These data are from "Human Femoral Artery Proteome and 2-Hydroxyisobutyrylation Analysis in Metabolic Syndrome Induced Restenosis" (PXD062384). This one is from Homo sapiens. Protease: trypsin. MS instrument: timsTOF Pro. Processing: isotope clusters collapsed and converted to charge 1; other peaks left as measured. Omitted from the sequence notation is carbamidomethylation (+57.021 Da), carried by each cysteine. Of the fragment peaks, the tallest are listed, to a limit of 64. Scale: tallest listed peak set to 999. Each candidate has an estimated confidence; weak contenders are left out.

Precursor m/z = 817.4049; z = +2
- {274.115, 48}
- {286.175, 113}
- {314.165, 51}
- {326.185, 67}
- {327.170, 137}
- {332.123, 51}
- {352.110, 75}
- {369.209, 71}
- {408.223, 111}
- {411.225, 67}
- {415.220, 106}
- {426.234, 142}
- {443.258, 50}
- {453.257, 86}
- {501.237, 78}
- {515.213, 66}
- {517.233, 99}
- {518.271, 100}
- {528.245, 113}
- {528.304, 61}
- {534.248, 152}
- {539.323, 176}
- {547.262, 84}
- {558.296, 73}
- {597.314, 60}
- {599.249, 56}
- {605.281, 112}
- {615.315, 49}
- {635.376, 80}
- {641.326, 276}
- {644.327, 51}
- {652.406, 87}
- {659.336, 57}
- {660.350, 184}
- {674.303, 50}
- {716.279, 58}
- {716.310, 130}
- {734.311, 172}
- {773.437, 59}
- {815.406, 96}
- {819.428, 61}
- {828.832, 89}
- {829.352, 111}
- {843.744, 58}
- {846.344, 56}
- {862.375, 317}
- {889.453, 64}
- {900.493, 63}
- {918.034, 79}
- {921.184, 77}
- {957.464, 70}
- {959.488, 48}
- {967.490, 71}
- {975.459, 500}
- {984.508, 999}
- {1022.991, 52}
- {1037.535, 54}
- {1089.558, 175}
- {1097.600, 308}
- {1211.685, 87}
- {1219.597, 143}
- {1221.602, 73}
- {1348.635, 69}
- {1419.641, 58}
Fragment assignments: 534.248 (y4) | 605.281 (y5 +A) | 734.311 (y6 +E) | 862.375 (y7 +Q) | 975.459 (y8 +L) | 1219.597 (y10 +ML) | 1348.635 (y11 +E) | 1419.641 (y12 +A) | 286.175 (b3 +TLA) | 415.220 (b4 +E) | 659.336 (b6 +ML) | 900.493 (b8 +LQ) | 716.310 (y6-H2O) | 957.464 (y8-H2O) | 528.245 (b5-H2O) | 641.326 (b6-H2O)
Call: TLAEMLLQEAEEEK
Certainty: 0.99
Mass error: +2.2 ppm
Backbone bonds with an ion: 8 of 13
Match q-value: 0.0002
Protein: Olfactomedin-like protein 1 (OLFML1, Q6UWY5)
Protein positions: 118-131
Protein's organism: Homo sapiens
Precursor neutral mass: 1632.795 Da
Stretches of unproven order: T1-L2, M5-L6, E11-K14